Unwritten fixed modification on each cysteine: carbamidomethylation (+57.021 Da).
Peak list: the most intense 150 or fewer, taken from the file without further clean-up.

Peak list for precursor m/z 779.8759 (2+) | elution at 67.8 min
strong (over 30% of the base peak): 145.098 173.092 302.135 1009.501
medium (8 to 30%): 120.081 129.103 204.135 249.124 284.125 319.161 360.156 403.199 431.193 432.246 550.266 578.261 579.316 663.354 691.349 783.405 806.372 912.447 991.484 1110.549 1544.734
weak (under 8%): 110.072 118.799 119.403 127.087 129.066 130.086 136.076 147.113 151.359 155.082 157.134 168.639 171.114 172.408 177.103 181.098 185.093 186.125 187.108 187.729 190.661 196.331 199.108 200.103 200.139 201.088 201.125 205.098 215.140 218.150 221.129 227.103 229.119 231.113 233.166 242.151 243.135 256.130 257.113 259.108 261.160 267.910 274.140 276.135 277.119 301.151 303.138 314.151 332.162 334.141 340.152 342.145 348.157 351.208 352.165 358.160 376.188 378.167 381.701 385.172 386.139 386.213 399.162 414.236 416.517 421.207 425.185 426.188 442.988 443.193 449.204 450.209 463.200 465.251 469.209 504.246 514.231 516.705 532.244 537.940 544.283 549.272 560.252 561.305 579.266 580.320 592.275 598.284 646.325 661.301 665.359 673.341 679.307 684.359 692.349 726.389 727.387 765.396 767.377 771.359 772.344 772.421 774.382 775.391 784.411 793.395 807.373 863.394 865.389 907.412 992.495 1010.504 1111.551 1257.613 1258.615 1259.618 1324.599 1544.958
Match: TAEFTPEGFFLN(deam)GK (very high, 99%)
Modifications: deamidation on N12 | Formula: C73H103N15O23 | Mass error: +1.4 ppm | Intensity explained: 76% | Backbone bonds with an ion: 12 of 13
Identified fragments: 147.113 is y1, 204.135 is y2, 319.161 is y3, 432.246 is y4, 579.316 is y5, 726.389 is y6, 783.405 is y7, 912.447 is y8, 1009.501 is y9, 1110.549 is y10, 1257.613 is y11, 173.092 is b2, 302.135 is b3, 449.204 is b4, 129.103 is y1-H2O, 130.086 is y1-NH3, 186.125 is y2-H2O, 187.108 is y2-NH3, 301.151 is y3-H2O, 414.236 is y4-H2O, 991.484 is y9-H2O, 155.082 is b2-H2O, 284.125 is b3-H2O, 431.193 is b4-H2O, 532.244 is b5-H2O, 145.098 is a2, 274.140 is a3, 421.207 is a4, 771.359 is p-NH3²⁺, 171.114 is internal TP-CO, 177.103 is internal GF-CO, 181.098 is internal TP-H2O, 199.108 is internal TP, 201.088 is internal AE, 201.125 is internal LN(deam)-CO, 205.098 is internal GF, 221.129 is internal FT-CO, 227.103 is internal PE, 229.119 is internal LN(deam), 231.113 is internal FT-H2O, 233.166 is internal FL-CO, 249.124 is internal FT, 259.108 is internal EF-H2O, 261.160 is internal FL, 277.119 is internal EF, 334.141 is internal EGF, 348.157 is internal AEF, 352.165 is internal GFF, 360.156 is internal EFT-H2O, 376.188 is internal FLN(deam), 378.167 is internal EFT, 385.172 is internal TPEG, 465.251 is internal GFFL, 578.261 is internal PEGFF, 691.349 is internal PEGFFL, 120.081 is imm. F, 303.138 is b3+i, 450.209 is b4+i, 579.266 is internal PEGFF+i, 580.320 is y5+i, 692.349 is internal PEGFFL+i, 784.411 is y7+i, 992.495 is y9-H2O+i, 1010.504 is y9+i, 1111.551 is y10+i, 1258.615 is y11+i, 1259.618 is y11+2i

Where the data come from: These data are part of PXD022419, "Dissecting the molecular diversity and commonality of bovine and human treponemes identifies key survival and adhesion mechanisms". Recorded for this sample: organism: Treponema phagedenis; material: cell pellet. Cleaved with trypsin. Run on Q Exactive.